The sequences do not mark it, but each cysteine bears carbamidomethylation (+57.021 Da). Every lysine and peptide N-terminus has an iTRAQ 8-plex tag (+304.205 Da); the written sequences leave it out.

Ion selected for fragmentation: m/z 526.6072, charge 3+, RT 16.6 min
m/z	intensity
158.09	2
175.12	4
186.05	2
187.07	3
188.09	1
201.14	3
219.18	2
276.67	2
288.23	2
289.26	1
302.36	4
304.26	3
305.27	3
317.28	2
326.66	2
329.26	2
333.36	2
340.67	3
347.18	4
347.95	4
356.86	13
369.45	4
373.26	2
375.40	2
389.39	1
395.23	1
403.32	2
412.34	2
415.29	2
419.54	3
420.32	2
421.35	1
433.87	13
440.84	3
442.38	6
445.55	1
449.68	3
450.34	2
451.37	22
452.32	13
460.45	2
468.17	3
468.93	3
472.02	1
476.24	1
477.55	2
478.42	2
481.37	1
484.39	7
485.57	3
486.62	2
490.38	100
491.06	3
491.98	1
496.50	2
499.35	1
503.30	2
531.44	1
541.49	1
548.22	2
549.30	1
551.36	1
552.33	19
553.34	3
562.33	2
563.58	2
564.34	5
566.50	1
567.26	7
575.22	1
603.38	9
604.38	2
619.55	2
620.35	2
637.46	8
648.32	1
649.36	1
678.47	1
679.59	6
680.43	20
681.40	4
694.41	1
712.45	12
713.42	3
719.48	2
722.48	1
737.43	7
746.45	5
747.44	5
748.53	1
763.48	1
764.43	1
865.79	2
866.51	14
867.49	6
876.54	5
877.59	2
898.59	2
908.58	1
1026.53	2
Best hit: M[Oxidation]DLGECTK (prob. 0.99)
Mods: oxidation on M1
Backbone bonds with an ion: 6 of 7
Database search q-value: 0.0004
Measured neutral mass: 1576.800 Da
Stretches of unproven order: M1-D2
Assigned peaks: 451.37 = y1, 552.33 = y2, 712.45 = y3, 356.86 = y3 2+, 449.68 = y5 2+, 567.26 = b2, 680.43 = b3, 737.43 = b4, 866.51 = b5, 433.87 = b5 2+, 553.34 = y2 M+1, 681.40 = b3 M+1, 713.42 = y3 M+1, 867.49 = b5 M+1

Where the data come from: The specimen is from Rattus rattus. Sample conditions: material: INS-1E insulinoma cells; strain: INS-1E. Digestion enzyme: trypsin. Note that the data were acquired on LTQ Orbitrap Velos with CID fragmentation. Low-resolution MS/MS; allow 0.5 m/z on fragment masses.